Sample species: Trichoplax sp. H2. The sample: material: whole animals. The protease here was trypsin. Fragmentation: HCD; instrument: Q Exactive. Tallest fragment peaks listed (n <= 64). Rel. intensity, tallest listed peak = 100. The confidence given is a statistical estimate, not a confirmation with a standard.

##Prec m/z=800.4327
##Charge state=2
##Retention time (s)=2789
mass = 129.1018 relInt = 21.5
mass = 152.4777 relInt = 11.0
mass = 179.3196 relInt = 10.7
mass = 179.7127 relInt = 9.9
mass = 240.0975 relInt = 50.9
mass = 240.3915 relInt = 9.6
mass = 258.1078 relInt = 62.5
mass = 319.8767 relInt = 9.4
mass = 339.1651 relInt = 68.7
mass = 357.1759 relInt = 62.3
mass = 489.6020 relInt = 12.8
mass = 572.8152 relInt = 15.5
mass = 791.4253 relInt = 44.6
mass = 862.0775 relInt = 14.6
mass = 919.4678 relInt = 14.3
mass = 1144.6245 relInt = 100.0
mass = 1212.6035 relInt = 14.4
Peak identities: 919.4678 = y8+ | 1144.6245 = y10+ +PK | 572.8152 = y10++ | 258.1078 = b2+ +EQ | 357.1759 = b3+ +V | 129.1018 = y1-H2O+ | 240.0975 = b2-H2O+ | 339.1651 = b3-H2O+ | 791.4253 = prec-H2O++
Plausible peptides:
* EQVVPKGEEVETKK (0.90)
Mods: none | Formula: C69H118N18O25 | Precursor mass error: -0.4 ppm | Explained intensity: 83% | Backbone bonds with an ion: 4 of 13 | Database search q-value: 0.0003 | Source protein: Large ribosomal subunit protein uL22 (TRIADDRAFT_37007, B3RI23) | Location: 155-168 | Order taken from the database: E1-Q2, P5-K6, G7-K14